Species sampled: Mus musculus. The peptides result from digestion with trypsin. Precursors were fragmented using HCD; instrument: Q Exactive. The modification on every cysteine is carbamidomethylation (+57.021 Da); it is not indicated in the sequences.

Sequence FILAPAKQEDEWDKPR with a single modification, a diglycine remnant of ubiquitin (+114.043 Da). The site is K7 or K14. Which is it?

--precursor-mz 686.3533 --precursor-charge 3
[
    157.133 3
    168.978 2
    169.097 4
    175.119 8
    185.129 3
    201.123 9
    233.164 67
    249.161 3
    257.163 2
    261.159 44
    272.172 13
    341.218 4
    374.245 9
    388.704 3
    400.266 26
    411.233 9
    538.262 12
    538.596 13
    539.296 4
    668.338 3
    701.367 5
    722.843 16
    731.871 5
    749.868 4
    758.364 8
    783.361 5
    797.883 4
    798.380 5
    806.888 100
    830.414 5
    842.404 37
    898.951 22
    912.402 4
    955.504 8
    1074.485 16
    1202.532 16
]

With the modification on K7 there is a fit to y3 at 400.266, y8 at 1074.485 and y9 at 1202.532; with it on K14 there is not. Site: K7. Peptide: FILAPAK(gg)QEDEWDKPR.

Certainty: high
Peak labels:
157.133 int. LA-CO
169.097 int. AP
175.119 y1
185.129 int. LA
233.164 a2
261.159 b2
272.172 y2
374.245 b3
400.266 y3
411.233 int. PAK(gg)
539.296 int. PAK(gg)Q
668.338 int. PAK(gg)QE
701.367 y5
722.843 y10++
758.364 y11++
783.361 int. PAK(gg)QED
797.883 y12-H2O++
798.380 y12-NH3++
806.888 y12++
830.414 y6
842.404 y13++
898.951 y14++
1074.485 y8
1202.532 y9